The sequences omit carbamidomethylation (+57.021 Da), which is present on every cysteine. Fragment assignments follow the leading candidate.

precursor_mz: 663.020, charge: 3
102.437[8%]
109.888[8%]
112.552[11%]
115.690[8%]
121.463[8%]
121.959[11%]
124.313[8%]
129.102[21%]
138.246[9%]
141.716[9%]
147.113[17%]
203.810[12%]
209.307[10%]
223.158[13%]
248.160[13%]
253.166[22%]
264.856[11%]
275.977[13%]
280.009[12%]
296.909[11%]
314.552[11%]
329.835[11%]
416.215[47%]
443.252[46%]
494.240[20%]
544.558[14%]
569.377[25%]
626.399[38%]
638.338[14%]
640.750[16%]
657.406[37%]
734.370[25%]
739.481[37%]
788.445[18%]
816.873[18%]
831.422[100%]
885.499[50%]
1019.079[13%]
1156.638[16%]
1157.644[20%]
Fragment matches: 147.11 (y1), 248.16 (y2), 734.37 (y7), 831.42 (y8), 416.22 (y8^2+), 569.38 (b5), 626.40 (b6), 739.48 (b7), 1156.64 (b11), 129.10 (y1-18), 1157.64 (b11 M+1)
Candidate peptides:
1. VRSLLGLSNSEPNGSVETK: high, 90%
Modifications: none
Theoretical neutral mass: 1986.0382 Da
Cleavages seen: 7 of 18
Protein's organism: Homo sapiens
Neutral mass: 1986.038 Da

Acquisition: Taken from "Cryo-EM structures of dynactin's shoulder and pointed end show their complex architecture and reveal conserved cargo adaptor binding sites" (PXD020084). Sample species: Homo sapiens. Recorded for this sample: run type: fraction series; material: purified dynactin complex from brain; treatment: BS3 crosslinking; dose: 1.5 mM BS3; time: 2 hours crosslinking at 4 °C; extract: strong cation exchange crosslink enrichment; fraction: SCX fractions 16-17. Proteins were proteolysed with trypsin. Analysis was carried out on Orbitrap Fusion Lumos.